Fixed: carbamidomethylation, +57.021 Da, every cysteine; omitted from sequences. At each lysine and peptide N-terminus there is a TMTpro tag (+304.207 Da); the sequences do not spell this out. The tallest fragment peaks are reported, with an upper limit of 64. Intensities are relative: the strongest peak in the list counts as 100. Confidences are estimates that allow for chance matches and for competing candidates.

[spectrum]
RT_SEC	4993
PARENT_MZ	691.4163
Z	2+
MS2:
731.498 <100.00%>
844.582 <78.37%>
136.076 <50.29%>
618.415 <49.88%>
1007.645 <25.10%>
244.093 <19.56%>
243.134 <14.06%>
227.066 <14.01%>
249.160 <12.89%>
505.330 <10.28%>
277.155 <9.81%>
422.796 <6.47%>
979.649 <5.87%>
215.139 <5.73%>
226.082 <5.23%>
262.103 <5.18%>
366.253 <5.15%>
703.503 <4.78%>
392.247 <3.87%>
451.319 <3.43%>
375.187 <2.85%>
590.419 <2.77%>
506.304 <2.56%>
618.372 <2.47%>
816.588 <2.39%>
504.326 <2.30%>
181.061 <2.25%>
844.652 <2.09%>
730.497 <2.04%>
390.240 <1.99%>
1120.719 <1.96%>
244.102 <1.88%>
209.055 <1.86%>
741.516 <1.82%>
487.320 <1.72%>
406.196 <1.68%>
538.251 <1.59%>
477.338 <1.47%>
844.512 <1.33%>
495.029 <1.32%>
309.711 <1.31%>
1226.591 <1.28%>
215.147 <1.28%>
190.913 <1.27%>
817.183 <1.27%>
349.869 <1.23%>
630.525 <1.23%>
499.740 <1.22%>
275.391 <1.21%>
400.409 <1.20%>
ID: SLLILYLEN (very high)
Mass error: -0.6 ppm | Explained intensity: 85% | Protein's organism: Mus musculus | Measured neutral mass: 1380.818 Da | Residues the ladder does not order: E8-N9
Peak assignments: 136.076 = imm. Y | 215.139 = internal LE-CO | 243.134 = internal LE | 244.093 = y2-H2O | 249.160 = internal LY-CO | 262.103 = y2 | 277.155 = internal LY | 375.187 = y3 | 390.240 = internal ILY | 392.247 = b1 | 406.196 = internal YLE | 477.338 = a2 | 487.320 = b2-H2O | 505.330 = b2 | 538.251 = y4 | 590.419 = a3 | 618.415 = b3 | 703.503 = a4 | 731.498 = b4 | 816.588 = a5 | 844.582 = b5 | 979.649 = a6 | 1007.645 = b6

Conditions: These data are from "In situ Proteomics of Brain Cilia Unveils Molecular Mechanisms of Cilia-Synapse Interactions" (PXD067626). Species of origin: Mus musculus. Sample details: extract: streptavidin-enriched biotinylated proteins; fraction: fraction 8. The enzyme used for digestion was trypsin. The peptide ions were fragmented by HCD.